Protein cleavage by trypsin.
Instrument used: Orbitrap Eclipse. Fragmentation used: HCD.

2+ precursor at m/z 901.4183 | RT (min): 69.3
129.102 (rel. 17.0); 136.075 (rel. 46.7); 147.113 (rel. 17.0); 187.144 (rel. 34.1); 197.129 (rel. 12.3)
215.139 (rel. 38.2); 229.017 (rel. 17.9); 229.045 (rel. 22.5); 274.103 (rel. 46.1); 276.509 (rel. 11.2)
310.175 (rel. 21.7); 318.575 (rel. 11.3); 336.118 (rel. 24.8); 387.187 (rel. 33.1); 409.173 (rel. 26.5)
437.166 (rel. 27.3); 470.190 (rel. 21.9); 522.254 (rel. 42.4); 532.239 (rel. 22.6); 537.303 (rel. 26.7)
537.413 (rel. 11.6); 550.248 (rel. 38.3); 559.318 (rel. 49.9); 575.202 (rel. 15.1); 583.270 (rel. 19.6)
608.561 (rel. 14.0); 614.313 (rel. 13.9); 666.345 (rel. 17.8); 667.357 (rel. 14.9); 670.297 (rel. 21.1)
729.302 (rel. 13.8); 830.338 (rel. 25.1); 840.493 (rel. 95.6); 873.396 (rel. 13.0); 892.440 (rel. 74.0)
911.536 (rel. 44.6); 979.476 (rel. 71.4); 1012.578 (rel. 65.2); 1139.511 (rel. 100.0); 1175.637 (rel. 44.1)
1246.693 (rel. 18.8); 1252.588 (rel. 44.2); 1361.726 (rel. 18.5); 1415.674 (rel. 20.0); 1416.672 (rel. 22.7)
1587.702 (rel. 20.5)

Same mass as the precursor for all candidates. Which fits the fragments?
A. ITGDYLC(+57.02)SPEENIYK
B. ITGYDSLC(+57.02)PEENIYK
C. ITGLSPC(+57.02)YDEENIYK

Option A.

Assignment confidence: 99%
Assignments: 129.102 y1-H2O | 136.075 Y immonium | 147.113 y1 | 187.144 a2 | 197.129 b2-H2O | 215.139 b2 | 274.103 internal-TGD | 310.175 y2 | 336.118 internal-GDY | 387.187 b4 | 437.166 internal-TGDY | 470.190 internal-PEEN | 522.254 a5 | 532.239 b5-H2O | 537.303 y4 | 550.248 b5 | 583.270 internal-PEENI | 666.345 y5 | 892.440 y7 | 979.476 y8 | 1139.511 y9 | 1252.588 y10 | 1587.702 y13
Likely interfering peptide: VVQNDAYTAPALPSSIR, 2+, precursor 901.48. Ions: 559.318 y5 | 840.493 y8 | 911.536 y9 | 1012.578 y10 | 1175.637 y11